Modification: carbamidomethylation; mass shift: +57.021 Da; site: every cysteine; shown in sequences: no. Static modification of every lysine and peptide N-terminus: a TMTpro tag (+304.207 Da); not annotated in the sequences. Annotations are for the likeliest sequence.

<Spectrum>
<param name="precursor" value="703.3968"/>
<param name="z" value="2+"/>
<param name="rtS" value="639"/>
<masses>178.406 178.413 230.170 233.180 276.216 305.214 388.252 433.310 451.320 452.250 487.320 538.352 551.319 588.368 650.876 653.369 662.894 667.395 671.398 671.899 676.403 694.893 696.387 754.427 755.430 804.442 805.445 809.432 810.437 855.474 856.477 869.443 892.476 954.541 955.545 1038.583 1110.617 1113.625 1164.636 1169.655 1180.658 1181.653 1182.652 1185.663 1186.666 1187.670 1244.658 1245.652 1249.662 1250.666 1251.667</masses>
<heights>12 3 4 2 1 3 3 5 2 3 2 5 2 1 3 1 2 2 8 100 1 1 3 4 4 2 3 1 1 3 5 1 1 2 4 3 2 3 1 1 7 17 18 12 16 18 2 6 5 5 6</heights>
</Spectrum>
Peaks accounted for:
451.320	y1 +K
538.352	y2 +S
667.395	y3 +E
754.427	y4 +S
855.474	y5 +T
954.541	y6 +V
452.250	b1 +M(+15.99)
551.319	b2 +V
433.310	y1-18
487.320	b2-64
588.368	b3-64
804.442	b5-64
671.398	prec-64^2
305.214	intact tag
Candidate sequences:
1. M(+15.99)VTSESK | 90%
Residues whose order the peaks leave open: none

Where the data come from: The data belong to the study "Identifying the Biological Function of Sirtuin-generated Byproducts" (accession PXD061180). In terms of species, the sample is from Homo sapiens. Peptides were produced with trypsin as the protease. Peptides were fragmented with HCD and the spectra were recorded on Orbitrap Fusion Lumos.